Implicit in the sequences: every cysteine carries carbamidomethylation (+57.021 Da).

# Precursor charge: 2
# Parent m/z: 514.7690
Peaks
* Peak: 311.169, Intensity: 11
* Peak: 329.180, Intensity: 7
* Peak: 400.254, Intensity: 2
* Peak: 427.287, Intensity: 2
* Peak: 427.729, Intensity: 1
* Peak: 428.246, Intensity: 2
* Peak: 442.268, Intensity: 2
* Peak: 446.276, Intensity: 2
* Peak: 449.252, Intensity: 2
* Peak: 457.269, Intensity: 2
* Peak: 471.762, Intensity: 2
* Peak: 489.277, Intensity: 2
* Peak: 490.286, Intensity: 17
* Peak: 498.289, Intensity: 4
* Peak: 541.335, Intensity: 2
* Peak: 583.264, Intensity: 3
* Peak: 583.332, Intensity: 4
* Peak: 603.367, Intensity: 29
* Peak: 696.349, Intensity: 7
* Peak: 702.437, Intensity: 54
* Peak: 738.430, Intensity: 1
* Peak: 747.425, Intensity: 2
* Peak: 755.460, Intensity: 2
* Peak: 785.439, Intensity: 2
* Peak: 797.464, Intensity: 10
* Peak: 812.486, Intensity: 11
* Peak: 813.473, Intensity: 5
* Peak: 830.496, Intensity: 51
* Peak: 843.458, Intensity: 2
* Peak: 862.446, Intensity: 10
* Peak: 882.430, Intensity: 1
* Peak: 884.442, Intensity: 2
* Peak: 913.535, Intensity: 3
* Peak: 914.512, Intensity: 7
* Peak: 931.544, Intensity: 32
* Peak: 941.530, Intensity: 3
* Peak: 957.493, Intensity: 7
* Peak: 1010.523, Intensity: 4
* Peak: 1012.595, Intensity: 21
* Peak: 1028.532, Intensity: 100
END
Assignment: ACK(hib)HLWK
Match probability: 0.40
Peak annotations: 446.28 -> y3+, 583.33 -> y4+, 797.46 -> y5+, 957.49 -> y6+, 583.26 -> b4+, 696.35 -> b5+, 882.43 -> b6+, 1028.53 -> precursor+

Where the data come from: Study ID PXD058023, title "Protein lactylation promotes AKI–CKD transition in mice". The origin of the sample is Mus musculus. Conditions of this sample: material: kidney. The protease used was trypsin. The mass spectrometer used for acquisition was timsTOF Pro. Processing: isotope clusters collapsed and converted to charge 1; other peaks left as measured.